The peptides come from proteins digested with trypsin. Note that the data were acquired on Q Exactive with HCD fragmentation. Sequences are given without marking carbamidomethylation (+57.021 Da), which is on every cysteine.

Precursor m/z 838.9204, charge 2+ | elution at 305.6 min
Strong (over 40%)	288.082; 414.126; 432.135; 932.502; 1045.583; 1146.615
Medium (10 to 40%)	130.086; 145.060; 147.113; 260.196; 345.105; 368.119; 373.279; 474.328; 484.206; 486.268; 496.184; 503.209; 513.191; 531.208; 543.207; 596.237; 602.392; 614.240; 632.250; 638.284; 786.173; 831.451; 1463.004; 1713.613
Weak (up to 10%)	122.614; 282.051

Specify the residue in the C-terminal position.
Lysine (K).

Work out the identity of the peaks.
147.113 [y1], 260.196 [y2], 373.279 [y3], 474.328 [y4], 602.392 [y6], 831.451 [y8], 932.502 [y9], 1045.583 [y10], 1146.615 [y11], 145.060 [b2], 432.135 [b5], 531.208 [b6], 632.250 [b7], 130.086 [y1-NH3], 414.126 [b5-H2O], 513.191 [b6-H2O], 614.240 [b7-H2O], 503.209 [a6], 288.082 [internal-N[Deamidated]GD], 345.105 [internal-GN[Deamidated]GD]

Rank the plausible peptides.
SGN[Deamidated]GDVTITNDGATILK
ID confidence: 0.95
Also possible: nothing close

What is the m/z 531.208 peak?
m/z 531.208: b6, the first 6 residues (SGNGDV), charge 1+.

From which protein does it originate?
T-complex protein 1 subunit delta (TRIADDRAFT_63418, B3SAB2, Trichoplax adhaerens), residues 55 to 71; the same sequence is also encoded elsewhere (other genes: 1).

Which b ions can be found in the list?
b2, b5, b6 and b7.